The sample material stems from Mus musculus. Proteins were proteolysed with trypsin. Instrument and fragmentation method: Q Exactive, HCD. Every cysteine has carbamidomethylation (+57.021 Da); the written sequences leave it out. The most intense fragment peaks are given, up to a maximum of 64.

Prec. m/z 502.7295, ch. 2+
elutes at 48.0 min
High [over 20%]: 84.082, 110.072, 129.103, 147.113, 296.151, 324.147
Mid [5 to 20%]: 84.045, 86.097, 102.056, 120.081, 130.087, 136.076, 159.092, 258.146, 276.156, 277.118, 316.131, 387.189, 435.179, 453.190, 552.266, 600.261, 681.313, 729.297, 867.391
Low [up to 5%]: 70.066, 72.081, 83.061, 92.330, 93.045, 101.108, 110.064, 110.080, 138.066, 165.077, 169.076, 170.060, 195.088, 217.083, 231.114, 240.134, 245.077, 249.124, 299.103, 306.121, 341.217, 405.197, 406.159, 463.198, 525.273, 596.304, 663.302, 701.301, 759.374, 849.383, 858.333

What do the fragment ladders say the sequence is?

Since the precursor at m/z 502.7295 has charge 2+, its neutral mass is 1003.444 Da.

y series, read from the C-terminus, starting from water plus a proton (19.018):
y1 147.113: +128.095 = K
y2 276.156: +129.043 = E
y3 405.197: +129.041 = E
y4 552.266: +147.069 = F
y5 681.313: +129.047 = E
y6 867.391: +186.078 = W
MH+ minus the last y ion: 137.06 = H

b series, read from the N-terminus, starting from a proton (1.007):
b2 324.147: +323.140 = possibly H + W
b3 453.190: +129.043 = E
b4 600.261: +147.071 = F
b5 729.297: +129.036 = E
b6 858.333: +129.036 = E
End of the b ladder to MH+ - H2O: 128.11 = K

Matched peptide: HWEFEEK. Calculated mass: 1003.440 Da.

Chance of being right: 0.99
Ions assigned:
| m/z | ion |
|---|---|
| 84.045 | imm E-H2O |
| 84.082 | imm K-NH3 |
| 101.108 | imm K |
| 102.056 | imm E |
| 110.072 | imm H |
| 120.081 | imm F |
| 129.103 | y1-H2O |
| 130.087 | y1-NH3 |
| 147.113 | y1 |
| 159.092 | imm W |
| 249.124 | internal-EF-CO |
| 258.146 | y2-H2O |
| 276.156 | y2 |
| 277.118 | internal-EF |
| 296.151 | a2 |
| 316.131 | internal-WE |
| 324.147 | b2 |
| 387.189 | y3-H2O |
| 405.197 | y3 |
| 406.159 | internal-EFE |
| 435.179 | b3-H2O |
| 453.190 | b3 |
| 463.198 | internal-WEF |
| 552.266 | y4 |
| 600.261 | b4 |
| 663.302 | y5-H2O |
| 681.313 | y5 |
| 729.297 | b5 |
| 849.383 | y6-H2O |
| 858.333 | b6 |
| 867.391 | y6 |